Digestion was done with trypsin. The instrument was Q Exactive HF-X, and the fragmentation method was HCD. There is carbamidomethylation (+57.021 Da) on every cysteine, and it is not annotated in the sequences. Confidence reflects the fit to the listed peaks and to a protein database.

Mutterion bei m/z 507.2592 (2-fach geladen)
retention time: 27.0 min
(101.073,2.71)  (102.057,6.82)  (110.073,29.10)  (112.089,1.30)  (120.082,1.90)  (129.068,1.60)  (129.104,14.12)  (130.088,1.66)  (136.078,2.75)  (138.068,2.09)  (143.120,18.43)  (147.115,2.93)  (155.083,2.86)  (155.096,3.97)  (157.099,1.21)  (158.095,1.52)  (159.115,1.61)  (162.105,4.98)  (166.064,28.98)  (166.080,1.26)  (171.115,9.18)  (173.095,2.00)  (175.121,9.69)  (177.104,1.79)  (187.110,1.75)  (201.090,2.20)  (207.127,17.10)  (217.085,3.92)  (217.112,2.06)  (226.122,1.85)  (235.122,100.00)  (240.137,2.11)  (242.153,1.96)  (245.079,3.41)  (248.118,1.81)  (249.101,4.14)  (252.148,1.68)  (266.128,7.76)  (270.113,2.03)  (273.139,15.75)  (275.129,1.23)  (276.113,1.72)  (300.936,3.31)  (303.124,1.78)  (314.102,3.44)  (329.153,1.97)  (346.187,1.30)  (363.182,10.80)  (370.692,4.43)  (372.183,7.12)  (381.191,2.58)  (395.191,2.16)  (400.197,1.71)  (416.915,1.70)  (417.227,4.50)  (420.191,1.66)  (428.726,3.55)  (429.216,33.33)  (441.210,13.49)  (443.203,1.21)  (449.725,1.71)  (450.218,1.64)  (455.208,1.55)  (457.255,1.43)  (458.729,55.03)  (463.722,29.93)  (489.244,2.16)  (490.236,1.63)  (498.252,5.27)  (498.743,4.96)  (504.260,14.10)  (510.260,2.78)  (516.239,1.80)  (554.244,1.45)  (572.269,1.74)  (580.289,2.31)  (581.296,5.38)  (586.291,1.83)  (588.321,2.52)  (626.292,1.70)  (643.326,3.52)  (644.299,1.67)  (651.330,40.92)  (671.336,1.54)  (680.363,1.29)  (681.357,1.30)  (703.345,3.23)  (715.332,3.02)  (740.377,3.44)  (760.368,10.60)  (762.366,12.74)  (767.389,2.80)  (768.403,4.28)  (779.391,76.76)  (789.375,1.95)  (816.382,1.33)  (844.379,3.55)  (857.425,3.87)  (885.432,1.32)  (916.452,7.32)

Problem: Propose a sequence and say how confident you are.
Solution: PHQFSGGQR
Match confidence: near certain, 99%
Runners-up: n/a

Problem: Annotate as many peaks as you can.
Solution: 101.073 (immonium Q), 110.073 (immonium H), 112.089 (immonium R-NH3), 120.082 (immonium F), 158.095 (y1-NH3), 175.121 (y1), 207.127 (a2), 217.112 (b2-H2O), 235.122 (b2), 266.128 (HQ internal), 363.182 (b3), 381.191 (y7-H2O 2+), 400.197 (y4-NH3), 417.227 (y4), 420.191 (QFSG internal), 449.725 (y8-H2O 2+), 450.218 (y8-NH3 2+), 458.729 (y8 2+), 498.252 (parent-H2O 2+), 498.743 (parent-NH3 2+), 504.260 (y5), 651.330 (y6), 762.366 (y7-NH3), 779.391 (y7), 916.452 (y8)

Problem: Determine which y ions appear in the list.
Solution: y1, y4, y5, y6, y7 and y8.

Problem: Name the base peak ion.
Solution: The ion at m/z 235.122 is b2, corresponding to the first 2 residues (PH), charge 1+.